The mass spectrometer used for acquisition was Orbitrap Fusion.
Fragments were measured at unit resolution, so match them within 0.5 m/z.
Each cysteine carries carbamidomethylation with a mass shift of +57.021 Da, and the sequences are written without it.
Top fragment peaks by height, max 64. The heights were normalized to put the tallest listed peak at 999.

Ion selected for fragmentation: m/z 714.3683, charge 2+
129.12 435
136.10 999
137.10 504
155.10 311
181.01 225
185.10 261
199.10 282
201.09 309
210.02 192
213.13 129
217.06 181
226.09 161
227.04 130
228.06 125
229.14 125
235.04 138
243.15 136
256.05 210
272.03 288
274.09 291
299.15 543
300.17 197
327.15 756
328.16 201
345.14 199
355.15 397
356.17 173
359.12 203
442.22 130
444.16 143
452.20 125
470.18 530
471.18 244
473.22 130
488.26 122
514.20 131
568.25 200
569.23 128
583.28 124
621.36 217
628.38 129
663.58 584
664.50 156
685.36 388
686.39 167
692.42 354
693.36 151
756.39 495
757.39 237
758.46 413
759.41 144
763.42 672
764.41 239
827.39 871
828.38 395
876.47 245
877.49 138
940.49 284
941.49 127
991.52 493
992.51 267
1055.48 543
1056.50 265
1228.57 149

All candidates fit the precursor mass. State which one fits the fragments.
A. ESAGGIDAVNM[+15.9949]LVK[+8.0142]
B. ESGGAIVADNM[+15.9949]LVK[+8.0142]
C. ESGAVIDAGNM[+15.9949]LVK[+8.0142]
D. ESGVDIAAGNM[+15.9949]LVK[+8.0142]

The answer is ESGVDIAAGNM[+15.9949]LVK[+8.0142], option D. b and y ions matched in the spectrum: 5 for A, 6 for B, 9 for C and 12 for D.

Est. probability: 99%
Assigned peaks: 155.10 = y1; 514.20 = y4; 628.38 = y5; 685.36 = y6; 756.39 = y7; 827.39 = y8; 940.49 = y9; 1055.48 = y10; 217.06 = b2; 274.09 = b3; 488.26 = b5; 199.10 = b2-H2O; 256.05 = b3-H2O; 355.15 = b4-H2O; 470.18 = b5-H2O; 583.28 = b6-H2O; 345.14 = a4; 686.39 = y6 iso1; 757.39 = y7 iso1; 828.38 = y8 iso1; 941.49 = y9 iso1; 1056.50 = y10 iso1